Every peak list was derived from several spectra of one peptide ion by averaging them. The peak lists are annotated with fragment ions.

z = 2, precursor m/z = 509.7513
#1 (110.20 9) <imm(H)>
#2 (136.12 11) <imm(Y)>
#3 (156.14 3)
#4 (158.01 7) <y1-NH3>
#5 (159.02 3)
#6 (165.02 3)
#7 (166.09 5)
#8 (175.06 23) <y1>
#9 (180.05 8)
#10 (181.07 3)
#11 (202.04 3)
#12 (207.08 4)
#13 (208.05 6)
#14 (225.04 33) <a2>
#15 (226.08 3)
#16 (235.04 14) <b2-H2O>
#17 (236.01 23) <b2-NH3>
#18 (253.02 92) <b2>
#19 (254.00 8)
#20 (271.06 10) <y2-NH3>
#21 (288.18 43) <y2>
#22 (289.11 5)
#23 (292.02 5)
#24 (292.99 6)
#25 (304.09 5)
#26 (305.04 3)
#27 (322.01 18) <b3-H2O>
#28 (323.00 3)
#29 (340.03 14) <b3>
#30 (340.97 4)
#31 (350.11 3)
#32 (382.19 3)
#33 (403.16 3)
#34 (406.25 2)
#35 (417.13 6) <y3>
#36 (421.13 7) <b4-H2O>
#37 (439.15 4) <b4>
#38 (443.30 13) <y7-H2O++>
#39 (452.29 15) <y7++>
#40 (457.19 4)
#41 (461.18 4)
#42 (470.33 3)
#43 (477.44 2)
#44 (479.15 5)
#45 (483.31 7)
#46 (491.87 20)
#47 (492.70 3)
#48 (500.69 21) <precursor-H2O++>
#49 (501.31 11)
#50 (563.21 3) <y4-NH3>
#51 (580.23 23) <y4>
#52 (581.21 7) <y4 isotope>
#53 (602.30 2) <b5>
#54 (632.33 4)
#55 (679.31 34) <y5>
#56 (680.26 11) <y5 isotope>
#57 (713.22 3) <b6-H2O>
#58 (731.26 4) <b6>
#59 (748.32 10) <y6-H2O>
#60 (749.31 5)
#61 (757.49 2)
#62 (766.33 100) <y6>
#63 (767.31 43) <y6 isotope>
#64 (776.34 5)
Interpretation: DHSVYELR
Estimated confidence: 0.99
Chemical formula: C44H67N13O15; Theoretical neutral mass: 1017.4880 Da; Share of listed intensity explained: 78%; Backbone bonds with an ion: 7 of 7

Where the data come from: Derived from Zea mays. Tandem mass spectra were obtained by HCD. Fragment m/z values are accurate only to about 0.5.